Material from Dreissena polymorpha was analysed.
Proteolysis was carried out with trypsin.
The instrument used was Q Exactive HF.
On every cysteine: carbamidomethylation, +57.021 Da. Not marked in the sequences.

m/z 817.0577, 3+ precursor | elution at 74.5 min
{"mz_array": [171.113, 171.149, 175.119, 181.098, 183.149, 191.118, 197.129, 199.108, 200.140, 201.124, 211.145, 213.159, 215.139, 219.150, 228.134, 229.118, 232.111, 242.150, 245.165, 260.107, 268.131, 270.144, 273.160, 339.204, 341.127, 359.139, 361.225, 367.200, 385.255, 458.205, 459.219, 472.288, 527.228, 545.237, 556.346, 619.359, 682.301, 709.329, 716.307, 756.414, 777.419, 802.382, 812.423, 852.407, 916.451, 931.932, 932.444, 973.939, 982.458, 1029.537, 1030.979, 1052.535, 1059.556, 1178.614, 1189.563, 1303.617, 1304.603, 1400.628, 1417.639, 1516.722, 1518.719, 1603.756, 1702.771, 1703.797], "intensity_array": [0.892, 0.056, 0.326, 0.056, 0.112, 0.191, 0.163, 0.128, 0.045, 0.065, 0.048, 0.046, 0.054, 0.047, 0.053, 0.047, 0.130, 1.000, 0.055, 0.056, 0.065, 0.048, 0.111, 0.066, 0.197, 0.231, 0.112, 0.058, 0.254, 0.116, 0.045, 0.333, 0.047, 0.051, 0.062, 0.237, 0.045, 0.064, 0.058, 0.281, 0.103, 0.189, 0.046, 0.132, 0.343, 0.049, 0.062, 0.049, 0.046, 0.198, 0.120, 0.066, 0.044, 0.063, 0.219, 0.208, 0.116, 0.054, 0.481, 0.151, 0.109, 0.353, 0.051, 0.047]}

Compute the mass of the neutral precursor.
2448.151 Da, where the mass equals 3 times (m/z − 1.00728).

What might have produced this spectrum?
GIAFPTCVSVNNCICHFSPLR, high, 99%

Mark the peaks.
171.113 → b2
175.119 → y1
181.098 → int PT-H2O
183.149 → int PL-CO
199.108 → int PT
211.145 → int PL
228.134 → y4-NH3^2
232.111 → int CV-CO
242.150 → b3
260.107 → int CV
341.127 → int PTC-H2O
359.139 → int PTC
385.255 → y3
458.205 → int PTCV
472.288 → y4
545.237 → int PTCVS
619.359 → y5
709.329 → y11^2
756.414 → y6
802.382 → y13^2
916.451 → y7
931.932 → y15^2
973.939 → y16-NH3^2
982.458 → y16^2
1029.537 → y8
1030.979 → y17^2
1189.563 → y9
1303.617 → y10
1400.628 → y11-NH3
1417.639 → y11
1516.722 → y12
1603.756 → y13

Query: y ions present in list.
y1, y3, y4, y5, y6, y7, y8, y9, y10, y11, y12, y13, y15, y16 and y17.

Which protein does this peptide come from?
Peptidase M24 domain-containing protein (DPMN_031729, A0A9D4M2N9), residues 72 to 92.

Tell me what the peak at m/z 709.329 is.
m/z 709.329 is y11^2: the last 11 residues (NNCICHFSPLR), charge 2+.

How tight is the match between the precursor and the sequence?
Calculated m/z: 817.0573; error: +0.5 ppm.